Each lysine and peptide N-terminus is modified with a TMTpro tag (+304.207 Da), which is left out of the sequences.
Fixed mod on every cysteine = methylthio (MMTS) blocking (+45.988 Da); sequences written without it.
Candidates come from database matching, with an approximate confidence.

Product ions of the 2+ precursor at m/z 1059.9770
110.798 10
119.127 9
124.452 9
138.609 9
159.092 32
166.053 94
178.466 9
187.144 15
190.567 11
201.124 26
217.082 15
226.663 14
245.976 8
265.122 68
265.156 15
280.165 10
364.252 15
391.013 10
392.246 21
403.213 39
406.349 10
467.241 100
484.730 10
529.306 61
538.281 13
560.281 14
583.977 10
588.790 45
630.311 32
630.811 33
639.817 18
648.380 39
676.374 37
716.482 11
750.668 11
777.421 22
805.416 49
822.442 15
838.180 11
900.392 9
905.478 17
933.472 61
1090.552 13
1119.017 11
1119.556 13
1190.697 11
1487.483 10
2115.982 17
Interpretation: SHFEQWGTLTDCVVM(ox) (high, 99%)
Elemental formula: C86[13C]7H140N20[15N]2O28S3
Mass error: -7.1 ppm
Share of listed intensity explained: 59%
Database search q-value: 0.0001
Observed mass: 2117.939 Da
Cleavage: one end was not made by the enzyme
Order taken from the database: T8-V13
Assigned peaks:
110.798 10 none
119.127 9 none
124.452 9 none
138.609 9 none
159.092 32 W immonium
166.053 94 y1
178.466 9 none
187.144 15 none
190.567 11 none
201.124 26 y2-CH4SO
217.082 15 internal TD
226.663 14 none
245.976 8 none
265.122 68 y2
265.156 15 none
280.165 10 none
364.252 15 a1
391.013 10 none
392.246 21 b1
403.213 39 none
406.349 10 none
467.241 100 none
484.730 10 none
529.306 61 b2
538.281 13 none
560.281 14 none
583.977 10 none
588.790 45 b7++
630.311 32 b8-H2O++
630.811 33 b8-H2O++ 13C
639.817 18 none
648.380 39 a3
676.374 37 b3
716.482 11 none
750.668 11 none
777.421 22 a4
805.416 49 b4
822.442 15 none
838.180 11 none
900.392 9 none
905.478 17 a5
933.472 61 b5
1090.552 13 none
1119.017 11 none
1119.556 13 b6
1190.697 11 none
1487.483 10 none
2115.982 17 none

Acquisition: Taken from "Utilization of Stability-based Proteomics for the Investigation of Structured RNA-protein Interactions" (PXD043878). Species: Homo sapiens. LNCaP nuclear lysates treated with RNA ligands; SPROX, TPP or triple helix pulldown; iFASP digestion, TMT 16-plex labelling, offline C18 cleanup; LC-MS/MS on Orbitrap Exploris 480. Experimental condition: strain: LNCaP; material: nuclear lysate. The enzyme used for digestion was trypsin. Acquired on Orbitrap Exploris 480 with HCD.